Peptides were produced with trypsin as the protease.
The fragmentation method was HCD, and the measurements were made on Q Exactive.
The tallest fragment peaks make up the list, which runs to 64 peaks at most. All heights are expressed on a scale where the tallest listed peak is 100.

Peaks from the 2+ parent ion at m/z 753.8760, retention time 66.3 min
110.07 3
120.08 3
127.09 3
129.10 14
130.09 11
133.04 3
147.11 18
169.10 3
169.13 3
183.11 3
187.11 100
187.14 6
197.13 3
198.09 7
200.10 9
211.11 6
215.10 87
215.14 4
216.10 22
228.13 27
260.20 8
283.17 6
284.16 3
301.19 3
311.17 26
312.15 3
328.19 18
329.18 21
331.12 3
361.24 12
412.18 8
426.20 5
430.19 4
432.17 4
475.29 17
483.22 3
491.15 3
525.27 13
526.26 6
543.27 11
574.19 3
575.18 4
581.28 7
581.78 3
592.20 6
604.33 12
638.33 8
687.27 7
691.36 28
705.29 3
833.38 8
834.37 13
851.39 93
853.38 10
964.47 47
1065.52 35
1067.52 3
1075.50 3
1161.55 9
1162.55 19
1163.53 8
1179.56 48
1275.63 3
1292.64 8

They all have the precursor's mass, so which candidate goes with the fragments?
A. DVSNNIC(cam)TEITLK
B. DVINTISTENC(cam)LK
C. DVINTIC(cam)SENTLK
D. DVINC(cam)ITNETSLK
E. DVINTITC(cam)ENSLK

C, DVINTIC(cam)SENTLK. Matched fragment ions of the b and y series: 5 for A, 11 for B, 15 for C, 8 for D and 11 for E.

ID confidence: 99%
Fragment annotation: 129.10: y1-H2O, 130.09: y1-NH3, 133.04: Imm-C(cam), 147.11: y1, 187.11: a2, 198.09: internal-NT-H2O, 215.10: b2, 216.10: internal-NT, 228.13: internal-IN, 260.20: y2, 311.17: internal-INT-H2O, 328.19: b3, 329.18: internal-INT, 331.12: internal-SEN, 361.24: y3, 426.20: y7²⁺, 432.17: internal-SENT, 475.29: y4, 491.15: internal-C(cam)SEN, 525.27: b5-H2O, 543.27: b5, 581.28: y10-H2O²⁺, 581.78: y10-NH3²⁺, 604.33: y5, 691.36: y6, 833.38: y7-H2O, 834.37: y7-NH3, 851.39: y7, 964.47: y8, 1065.52: y9, 1161.55: y10-H2O, 1162.55: y10-NH3, 1179.56: y10, 1292.64: y11